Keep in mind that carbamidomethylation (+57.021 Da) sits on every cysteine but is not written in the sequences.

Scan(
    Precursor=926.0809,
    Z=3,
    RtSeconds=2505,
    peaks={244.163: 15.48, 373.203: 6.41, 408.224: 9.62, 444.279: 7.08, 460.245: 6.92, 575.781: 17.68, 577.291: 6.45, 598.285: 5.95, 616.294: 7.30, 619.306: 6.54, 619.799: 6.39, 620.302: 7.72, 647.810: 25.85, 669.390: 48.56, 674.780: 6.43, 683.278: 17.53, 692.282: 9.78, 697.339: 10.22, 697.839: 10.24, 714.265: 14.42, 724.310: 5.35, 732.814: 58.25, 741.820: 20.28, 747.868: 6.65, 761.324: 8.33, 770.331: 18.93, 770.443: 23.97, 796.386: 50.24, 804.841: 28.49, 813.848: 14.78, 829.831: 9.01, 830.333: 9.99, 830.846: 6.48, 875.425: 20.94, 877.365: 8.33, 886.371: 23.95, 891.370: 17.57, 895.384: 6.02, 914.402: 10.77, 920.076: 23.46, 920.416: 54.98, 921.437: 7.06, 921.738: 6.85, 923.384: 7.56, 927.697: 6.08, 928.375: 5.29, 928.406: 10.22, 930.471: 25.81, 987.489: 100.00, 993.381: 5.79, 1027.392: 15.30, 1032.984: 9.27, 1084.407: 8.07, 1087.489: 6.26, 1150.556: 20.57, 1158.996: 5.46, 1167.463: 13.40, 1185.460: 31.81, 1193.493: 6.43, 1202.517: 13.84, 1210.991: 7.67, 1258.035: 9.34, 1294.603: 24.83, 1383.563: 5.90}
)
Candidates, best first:
- TASISSS(+79.97)PSEGTPTVGSYGCTPQSLPK	moderate
- TASISS(+79.97)SPSEGTPTVGSYGCTPQSLPK	very weak
- TASIS(+79.97)SSPSEGTPTVGSYGCTPQSLPK	very weak
Species: Homo sapiens | Measured neutral mass: 2775.221 Da
Fragment matches (best match): y2 (244.163); b4 (373.203); y4 (444.279); b5 (460.245); y10 2+ (575.781); b7-H3PO4 (616.294); y11 2+ (619.306); y12 2+ (647.810); y6 (669.390); y13 2+ (697.339); y13 2+ isotope (697.839); b7 (714.265); y14 2+ (747.868); y7 (770.443); y15 2+ (796.386); y17 2+ (875.425); precursor-H2O 3+ (920.076); precursor-NH3 3+ (920.416); y8 (930.471); y9 (987.489); b10 (1027.392); b11 (1084.407); b12-H3PO4 (1087.489); y10 (1150.556); y22 2+ (1158.996); b12-H2O (1167.463); b12 (1185.460); y23 2+ (1202.517); y12 (1294.603); b14 (1383.563)

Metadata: Species sampled: Homo sapiens. The digest was prepared with trypsin. Note that the instrument was autoflex.